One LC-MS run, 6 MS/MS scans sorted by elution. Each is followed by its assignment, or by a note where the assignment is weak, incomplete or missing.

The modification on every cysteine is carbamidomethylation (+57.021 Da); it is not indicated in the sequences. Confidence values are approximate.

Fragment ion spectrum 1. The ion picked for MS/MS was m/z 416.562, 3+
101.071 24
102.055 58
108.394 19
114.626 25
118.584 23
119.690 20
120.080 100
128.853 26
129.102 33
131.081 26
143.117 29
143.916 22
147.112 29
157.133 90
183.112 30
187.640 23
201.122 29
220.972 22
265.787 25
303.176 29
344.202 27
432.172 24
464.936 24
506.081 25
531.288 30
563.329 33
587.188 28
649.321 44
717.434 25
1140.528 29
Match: no peptide assigned

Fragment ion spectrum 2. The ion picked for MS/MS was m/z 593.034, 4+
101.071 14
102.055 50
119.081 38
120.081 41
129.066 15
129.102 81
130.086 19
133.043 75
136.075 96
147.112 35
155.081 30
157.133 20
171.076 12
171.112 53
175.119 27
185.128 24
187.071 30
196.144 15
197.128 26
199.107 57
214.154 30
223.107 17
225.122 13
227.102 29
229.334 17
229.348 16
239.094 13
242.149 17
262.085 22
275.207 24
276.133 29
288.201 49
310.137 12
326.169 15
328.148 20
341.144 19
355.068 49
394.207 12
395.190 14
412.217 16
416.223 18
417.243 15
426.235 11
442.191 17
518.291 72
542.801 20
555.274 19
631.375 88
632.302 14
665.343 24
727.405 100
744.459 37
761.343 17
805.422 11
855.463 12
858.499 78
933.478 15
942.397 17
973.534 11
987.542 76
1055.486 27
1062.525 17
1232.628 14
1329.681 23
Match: KKIGFYFEVCGM[Oxidation]M[Oxidation]VESVNAK
Reliability: 40%
Fragment matches: Imm-Y at 136.075; b2++ at 129.102; Imm-C(cam) at 133.043; y5 at 518.291; Imm-E at 102.055; Imm-F at 120.081; y1 at 147.112; b4++ at 214.154; y1-NH3 at 130.086

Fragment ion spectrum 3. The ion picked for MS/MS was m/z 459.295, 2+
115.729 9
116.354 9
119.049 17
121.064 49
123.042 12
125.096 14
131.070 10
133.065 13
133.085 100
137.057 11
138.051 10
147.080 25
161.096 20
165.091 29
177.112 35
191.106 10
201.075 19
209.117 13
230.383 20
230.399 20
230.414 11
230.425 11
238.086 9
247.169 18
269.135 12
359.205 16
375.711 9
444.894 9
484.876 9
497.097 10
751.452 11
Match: no peptide assigned

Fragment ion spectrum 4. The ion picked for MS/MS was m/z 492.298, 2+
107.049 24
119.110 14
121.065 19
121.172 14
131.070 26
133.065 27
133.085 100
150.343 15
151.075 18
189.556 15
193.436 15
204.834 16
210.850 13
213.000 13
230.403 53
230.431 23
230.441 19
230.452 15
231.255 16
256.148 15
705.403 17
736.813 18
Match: no peptide assigned

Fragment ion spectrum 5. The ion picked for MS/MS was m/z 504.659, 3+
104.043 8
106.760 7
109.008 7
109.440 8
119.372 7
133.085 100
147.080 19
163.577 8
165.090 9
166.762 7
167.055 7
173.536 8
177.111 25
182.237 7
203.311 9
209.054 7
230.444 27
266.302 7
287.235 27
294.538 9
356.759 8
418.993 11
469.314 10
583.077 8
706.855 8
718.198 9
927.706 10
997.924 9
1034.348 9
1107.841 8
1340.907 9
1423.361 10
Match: no peptide assigned

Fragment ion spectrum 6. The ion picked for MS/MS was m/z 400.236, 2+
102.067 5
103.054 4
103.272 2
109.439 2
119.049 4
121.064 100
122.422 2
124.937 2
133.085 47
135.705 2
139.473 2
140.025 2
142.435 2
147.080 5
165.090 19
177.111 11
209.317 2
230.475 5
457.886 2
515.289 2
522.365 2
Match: VKGEAPAK
Reliability: 45%
Fragment matches: y5 at 515.289

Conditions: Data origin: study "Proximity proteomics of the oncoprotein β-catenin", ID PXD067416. Species: Homo sapiens. Sample details: strain: HEK293T; material: cells, streptavidin pull-down of biotinylated proteins; treatment: biotin; dose: 500 µM biotin; time: 0.5 h biotin labelling; medium: DMEM with 10% fetal bovine serum. The proteins were cleaved with trypsin. The peptide ions were fragmented by HCD; the mass spectrometer was LTQ Orbitrap Velos.